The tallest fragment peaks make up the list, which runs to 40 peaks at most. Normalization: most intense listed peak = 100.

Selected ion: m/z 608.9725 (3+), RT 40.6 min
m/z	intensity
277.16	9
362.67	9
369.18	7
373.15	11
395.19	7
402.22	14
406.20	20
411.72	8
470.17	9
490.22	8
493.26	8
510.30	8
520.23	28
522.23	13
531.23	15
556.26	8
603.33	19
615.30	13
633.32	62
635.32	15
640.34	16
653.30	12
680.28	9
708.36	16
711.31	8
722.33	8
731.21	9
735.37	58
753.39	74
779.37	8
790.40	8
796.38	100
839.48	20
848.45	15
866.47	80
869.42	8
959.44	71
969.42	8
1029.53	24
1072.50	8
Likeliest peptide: LLHSSTNIYYINSGDK
Match confidence: probable
Calculated mass: 1823.9054 Da
Matched intensity: 64%
Bond coverage: 6 of 15
Residues whose order the peaks leave open: L1-N7, S13-K16
Peaks accounted for:
mz,ion
406.20,y4
520.23,y5
615.30,y6-H2O
633.32,y6
735.37,b7-H2O
753.39,b7
796.38,y7
848.45,b8-H2O
866.47,b8
959.44,y8
1029.53,b9

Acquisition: The digesting enzyme was trypsin. For these measurements the instrument was timsTOF Pro.